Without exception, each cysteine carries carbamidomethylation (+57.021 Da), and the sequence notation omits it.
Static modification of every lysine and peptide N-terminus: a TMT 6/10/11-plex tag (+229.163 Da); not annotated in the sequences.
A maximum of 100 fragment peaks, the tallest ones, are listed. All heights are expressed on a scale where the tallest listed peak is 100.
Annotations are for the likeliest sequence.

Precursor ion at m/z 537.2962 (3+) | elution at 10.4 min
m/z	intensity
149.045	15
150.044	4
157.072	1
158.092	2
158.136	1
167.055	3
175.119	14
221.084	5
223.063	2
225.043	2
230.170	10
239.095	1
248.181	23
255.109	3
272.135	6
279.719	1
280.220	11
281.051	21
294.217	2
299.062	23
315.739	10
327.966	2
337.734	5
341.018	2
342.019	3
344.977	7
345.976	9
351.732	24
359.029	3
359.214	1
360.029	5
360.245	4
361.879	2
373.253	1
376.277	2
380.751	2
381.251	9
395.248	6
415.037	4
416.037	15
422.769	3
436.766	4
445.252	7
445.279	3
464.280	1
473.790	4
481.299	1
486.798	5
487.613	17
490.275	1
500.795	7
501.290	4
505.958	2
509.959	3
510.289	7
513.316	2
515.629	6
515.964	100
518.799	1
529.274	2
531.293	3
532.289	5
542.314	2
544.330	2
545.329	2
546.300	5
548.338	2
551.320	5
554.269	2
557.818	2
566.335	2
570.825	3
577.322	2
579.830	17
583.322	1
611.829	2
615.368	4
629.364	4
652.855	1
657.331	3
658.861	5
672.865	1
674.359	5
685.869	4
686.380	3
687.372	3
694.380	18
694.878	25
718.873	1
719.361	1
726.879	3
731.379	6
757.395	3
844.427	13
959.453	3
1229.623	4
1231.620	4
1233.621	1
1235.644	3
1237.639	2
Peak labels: 158.09 [y1-NH3]; 175.12 [y1]; 230.17 [intact tag]; 272.14 [y2-NH3]; 294.22 [b1^2]; 351.73 [b2^2]; 395.25 [b3^2]; 445.25 [y4]; 515.96 [precursor-CH4SO^3]; 529.27 [y5-NH3]; 531.29 [precursor-H2O^3]; 546.30 [y5]; 583.32 [b6^2]; 611.83 [b7^2]; 652.86 [b8-NH3^2]; 657.33 [y6-NH3]; 674.36 [y6]; 757.40 [y7-CH4SO]; 844.43 [y8-CH4SO]; 959.45 [y9-CH4SO]
Top candidate: KDSM[Oxidation]QTGVNR
Confidence in the match: 0.90
Mods: oxidation on M4
Precursor mass error: +0.5 ppm
Explained intensity: 34%
Backbone bonds with an ion: 8 of 9
From protein: G-protein coupled receptor-associated sorting protein 1 (Gprasp1, Q920R4)
Location: 879-888
Measured neutral mass: 1608.867 Da
Order not shown by the fragments: V8-N9

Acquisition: This one is from Rattus norvegicus. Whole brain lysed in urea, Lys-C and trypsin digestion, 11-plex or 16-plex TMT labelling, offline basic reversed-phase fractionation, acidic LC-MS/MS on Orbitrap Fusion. Recorded for this sample: material: whole brain. The protease used was trypsin. Acquired on Orbitrap Fusion with HCD.